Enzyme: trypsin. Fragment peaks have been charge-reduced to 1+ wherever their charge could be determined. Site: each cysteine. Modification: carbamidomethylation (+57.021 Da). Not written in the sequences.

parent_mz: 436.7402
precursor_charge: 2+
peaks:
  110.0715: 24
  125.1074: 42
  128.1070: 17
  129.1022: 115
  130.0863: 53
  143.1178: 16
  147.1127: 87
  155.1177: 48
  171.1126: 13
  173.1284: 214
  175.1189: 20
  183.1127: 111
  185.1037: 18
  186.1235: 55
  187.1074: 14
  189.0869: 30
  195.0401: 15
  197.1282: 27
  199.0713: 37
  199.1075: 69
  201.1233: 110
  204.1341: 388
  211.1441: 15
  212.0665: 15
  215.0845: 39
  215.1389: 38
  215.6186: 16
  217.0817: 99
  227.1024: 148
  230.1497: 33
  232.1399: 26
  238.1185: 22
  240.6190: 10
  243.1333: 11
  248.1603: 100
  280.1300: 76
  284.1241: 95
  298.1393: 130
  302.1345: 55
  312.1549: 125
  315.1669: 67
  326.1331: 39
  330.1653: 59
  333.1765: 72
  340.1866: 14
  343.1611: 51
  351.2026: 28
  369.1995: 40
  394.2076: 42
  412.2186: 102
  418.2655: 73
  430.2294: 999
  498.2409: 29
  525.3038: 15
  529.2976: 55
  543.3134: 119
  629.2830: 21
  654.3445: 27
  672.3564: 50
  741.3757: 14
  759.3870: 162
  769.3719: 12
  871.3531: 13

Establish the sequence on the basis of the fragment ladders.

Precursor m/z = 436.7402, charge = 2+, neutral mass = 871.466 Da.

y-ion series, C-terminus onward, starting at 19.018 (water plus a proton):
y1 147.1127: +128.0949 = K
y2 204.1341: +57.0214 = G
y3 333.1765: +129.0424 = E
y4 430.2294: +97.0529 = P
y5 543.3134: +113.0840 = L/I
y6 672.3564: +129.0430 = E
y7 759.3870: +87.0306 = S
MH+ exceeds the last y ion by 113.09, corresponding to L/I

With a proton (1.007) as the starting point, the b ladder from the N-terminus reads:
b2 201.1233: +200.1160 = tentatively L/I + S, or T + V, order unknown
b3 330.1653: +129.0420 = E

The matching peptide is LSEIPEGK; 871.465 Da is its calculated mass. The masses do not tell L from I, so that choice is not read from the ladders.

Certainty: high, 99%
Peaks accounted for: [(129.10, "y1-H2O"), (130.09, "y1-NH3"), (147.11, "y1"), (173.13, "a2"), (183.11, "b2-H2O"), (186.12, "y2-H2O"), (187.11, "y2-NH3"), (189.09, "internal SE-CO"), (199.07, "internal SE-H2O"), (199.11, "internal PE-CO"), (201.12, "b2"), (204.13, "y2"), (211.14, "internal IP"), (215.14, "internal EI-CO"), (215.62, "y4^2"), (217.08, "internal SE"), (227.10, "internal PE"), (243.13, "internal EI"), (284.12, "internal PEG"), (312.15, "b3-H2O"), (315.17, "y3-H2O"), (330.17, "b3"), (333.18, "y3"), (340.19, "internal EIP"), (412.22, "y4-H2O"), (430.23, "y4"), (525.30, "y5-H2O"), (543.31, "y5"), (654.34, "y6-H2O"), (672.36, "y6"), (741.38, "y7-H2O"), (759.39, "y7")]